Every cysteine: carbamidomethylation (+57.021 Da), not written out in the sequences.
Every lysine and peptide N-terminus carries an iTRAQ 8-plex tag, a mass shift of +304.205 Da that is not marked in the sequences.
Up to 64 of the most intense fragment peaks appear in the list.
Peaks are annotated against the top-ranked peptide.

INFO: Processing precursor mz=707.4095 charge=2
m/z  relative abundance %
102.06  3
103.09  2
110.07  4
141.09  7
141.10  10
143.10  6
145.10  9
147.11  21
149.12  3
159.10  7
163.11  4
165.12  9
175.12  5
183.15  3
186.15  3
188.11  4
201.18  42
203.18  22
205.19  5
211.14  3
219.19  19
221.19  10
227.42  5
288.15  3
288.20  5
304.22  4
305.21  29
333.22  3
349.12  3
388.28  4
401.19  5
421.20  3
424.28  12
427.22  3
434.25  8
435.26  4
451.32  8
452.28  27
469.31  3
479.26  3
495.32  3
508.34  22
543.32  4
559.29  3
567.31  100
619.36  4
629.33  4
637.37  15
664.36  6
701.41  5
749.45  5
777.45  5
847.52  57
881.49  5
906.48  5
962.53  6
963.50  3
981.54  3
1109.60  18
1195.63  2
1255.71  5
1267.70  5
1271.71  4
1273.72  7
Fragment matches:
567.31	b2
847.52	y5
305.21	whole tag
452.28	b1
508.34	y2
637.37	y3
424.28	a1
451.32	y1
664.36	b3
962.53	y6
906.48	b5
777.45	b4
619.36	y3-H2O
183.15	PI-CO internal
211.14	PI internal
963.50	b6
102.06	imm. E
Candidate peptides:
1. FDPIEGK (confidence 0.99)
Chemical formula: C51[13C]14H104N14[15N]2O18 | Cleavages seen: 6 of 6 | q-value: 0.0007 | Order not shown by the fragments: none

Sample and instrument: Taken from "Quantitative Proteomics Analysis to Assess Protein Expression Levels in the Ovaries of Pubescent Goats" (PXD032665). The sample originates from Capra hircus. Recorded for this sample: strain: Anhui white goat; material: ovary; itraq mix: prepubertal and pubertal ovaries. The sample was digested using trypsin. Acquired on Q Exactive HF.